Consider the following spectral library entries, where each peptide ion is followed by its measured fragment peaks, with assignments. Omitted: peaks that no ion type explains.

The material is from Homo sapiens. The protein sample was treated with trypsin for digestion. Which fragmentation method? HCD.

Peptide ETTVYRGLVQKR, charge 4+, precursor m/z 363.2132
[136.077, 6.7] <immonium Y>
[175.121, 32.9] <y1>
[207.628, 6.0] <y3-NH3²⁺>
[213.089, 5.5] <b2-H2O>
[303.217, 17.1] <y2>
[340.545, 27.4] <y8³⁺>
[373.568, 18.8] <y9³⁺>
[377.195, 5.4] <internal YRG>
[413.266, 5.7] <y3-H2O>
[414.251, 13.8] <y3-NH3>
[431.277, 39.3] <y3>
[490.282, 23.7] <internal YRGL>
[501.801, 20.8] <y8-NH3²⁺>
[510.315, 100.0] <y8²⁺>
[530.347, 11.8] <y4>
[559.849, 30.2] <y9²⁺>
[700.458, 7.5] <y6>
ID confidence: secure